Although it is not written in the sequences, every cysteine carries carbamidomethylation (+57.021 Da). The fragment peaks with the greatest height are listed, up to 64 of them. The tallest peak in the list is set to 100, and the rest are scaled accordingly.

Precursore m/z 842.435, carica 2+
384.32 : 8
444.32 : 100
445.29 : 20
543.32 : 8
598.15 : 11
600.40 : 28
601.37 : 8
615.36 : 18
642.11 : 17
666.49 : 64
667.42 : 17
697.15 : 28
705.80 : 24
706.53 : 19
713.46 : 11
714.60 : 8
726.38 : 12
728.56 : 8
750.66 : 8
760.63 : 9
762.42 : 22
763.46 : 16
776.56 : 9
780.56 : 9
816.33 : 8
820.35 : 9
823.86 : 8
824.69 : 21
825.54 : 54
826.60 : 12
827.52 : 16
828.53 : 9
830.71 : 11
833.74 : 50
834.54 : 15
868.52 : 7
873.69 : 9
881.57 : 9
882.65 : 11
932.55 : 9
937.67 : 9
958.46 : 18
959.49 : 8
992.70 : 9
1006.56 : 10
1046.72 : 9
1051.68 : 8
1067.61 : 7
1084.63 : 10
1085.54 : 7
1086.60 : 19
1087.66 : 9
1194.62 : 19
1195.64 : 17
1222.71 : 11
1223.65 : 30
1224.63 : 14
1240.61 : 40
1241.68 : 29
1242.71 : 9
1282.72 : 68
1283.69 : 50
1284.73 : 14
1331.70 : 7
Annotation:
y4: 444.32
y5 +V: 543.32
y6 +G: 600.40
y7 +L: 713.46
y8 +N: 827.52
y9 +M: 958.46
y10 +Q: 1086.60
y12 +PV: 1282.72
y12^2: 642.11
b6: 726.38
b9 +MNL: 1084.63
b11 +GV: 1240.61
b9-NH3: 1067.61
b11-H2O: 1222.71
b11-NH3: 1223.65
p-H2O^2: 833.74
y4 isotope: 445.29
y6 isotope: 601.37
y8 isotope: 828.53
y9 isotope: 959.49
b9 isotope: 1085.54
y10 isotope: 1087.66
b11-NH3 isotope: 1224.63
b11 isotope: 1241.68
y12 isotope: 1283.69
ID: WSQPVQMNLGVPTAR - 0.99
Mods: none
Molecular formula: C74H118N22O21S
Share of listed intensity explained: 51%
Measured neutral mass: 1682.855 Da
Order not shown by the fragments: W1-Q3, P4-V5, P12-R15

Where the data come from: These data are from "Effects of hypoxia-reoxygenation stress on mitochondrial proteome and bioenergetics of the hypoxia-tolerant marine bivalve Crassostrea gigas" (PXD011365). The sample originates from Magallana gigas. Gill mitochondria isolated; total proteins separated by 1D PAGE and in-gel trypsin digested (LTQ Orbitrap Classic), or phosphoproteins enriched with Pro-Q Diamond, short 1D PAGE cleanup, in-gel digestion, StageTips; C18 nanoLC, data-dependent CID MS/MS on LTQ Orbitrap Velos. Sample details: material: gill mitochondria; extract: phosphoprotein-enriched mitochondrial proteins. The protease here was trypsin. Fragment masses are of low resolution, good to about 0.5 m/z.